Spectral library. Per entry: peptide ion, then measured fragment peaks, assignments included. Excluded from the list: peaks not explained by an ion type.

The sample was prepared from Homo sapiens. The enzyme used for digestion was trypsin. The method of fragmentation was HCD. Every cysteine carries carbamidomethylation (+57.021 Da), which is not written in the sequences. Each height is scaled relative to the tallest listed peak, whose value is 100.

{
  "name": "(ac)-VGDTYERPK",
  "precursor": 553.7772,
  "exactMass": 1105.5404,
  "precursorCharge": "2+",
  "mzs": [114.091,129.102,136.075,171.113,181.097,199.108,244.165,296.125,314.135,346.691,387.185,397.174,400.266,415.182,432.200,483.237,529.309,544.772,550.260,692.372,775.403,793.421,863.390,890.441,908.448,947.451,948.436,965.469],
  "intensities": [100,5,3,19,34,22,12,7,39,3,4,13,19,8,3,4,34,26,2,59,2,52,6,10,64,9,6,74],
  "ion": ["a1+","y1-H2O+","imm Y","a2+","b2-H2O+","b2+","y2+","b3-H2O+","b3+","y5++","a4+","b4-H2O+","y3+","b4+","b7++","y8++","y4+","prec-H2O++","internal-TYER","y5+","y6-H2O+","y6+","b7+","y7-H2O+","y7+","y8-H2O+","y8-NH3+","y8+"]
}
Assignment confidence: very high, 99%